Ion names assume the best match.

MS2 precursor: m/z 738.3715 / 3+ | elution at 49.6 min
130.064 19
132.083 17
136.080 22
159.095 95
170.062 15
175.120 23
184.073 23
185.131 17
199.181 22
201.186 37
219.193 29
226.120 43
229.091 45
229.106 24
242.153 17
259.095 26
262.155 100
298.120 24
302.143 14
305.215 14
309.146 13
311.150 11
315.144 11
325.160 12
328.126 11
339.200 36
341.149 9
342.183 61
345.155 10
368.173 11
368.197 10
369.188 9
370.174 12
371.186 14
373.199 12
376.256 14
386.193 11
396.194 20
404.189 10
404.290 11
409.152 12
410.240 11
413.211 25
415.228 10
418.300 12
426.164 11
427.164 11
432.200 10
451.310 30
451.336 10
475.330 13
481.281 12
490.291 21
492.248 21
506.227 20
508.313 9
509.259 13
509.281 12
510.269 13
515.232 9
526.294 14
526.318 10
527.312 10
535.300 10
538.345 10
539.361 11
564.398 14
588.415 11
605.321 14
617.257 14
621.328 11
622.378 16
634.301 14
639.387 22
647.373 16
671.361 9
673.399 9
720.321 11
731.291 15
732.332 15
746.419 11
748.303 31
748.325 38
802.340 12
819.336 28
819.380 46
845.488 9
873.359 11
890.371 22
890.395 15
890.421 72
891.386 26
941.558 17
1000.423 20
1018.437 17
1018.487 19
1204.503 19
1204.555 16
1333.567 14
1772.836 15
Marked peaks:
y1 +R: 175.120
y2 +S: 262.155
y4 +ED: 506.227
y6 +NQ: 748.325
y8 +AA: 890.395
y9 +Q: 1018.437
y10 +W: 1204.555
y11 +E: 1333.567
b2 +NN: 229.091
b3 +L: 342.183
b4 +A: 413.211
b5 +L: 526.294
b6 +L: 639.387
y5-NH3: 617.257
y6-NH3: 731.291
y7-NH3: 802.340
y8-NH3: 873.359
b4-NH3: 396.194
b5-NH3: 509.281
W immonium: 159.095
Possible identities:
1) NNLALLLQEWQAANQEDSR, probability 99%
Mods: none
Elemental formula: C94H149N29O33
Theoretical neutral mass: 2212.0873 Da
Share of listed intensity explained: 30%
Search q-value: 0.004
Measured neutral mass: 2212.093 Da
Residues the ladder does not order: L7-Q8, N14-Q15, E16-D17

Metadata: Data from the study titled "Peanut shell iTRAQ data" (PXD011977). Taxon: Arachis hypogaea. Sample details: run type: fraction series; material: shell; extract: high-pH reversed-phase peptide fraction; itraq channels: mixed treatment conditions. Digestion of the proteins employed trypsin. What were the spectra measured on? TripleTOF 5600.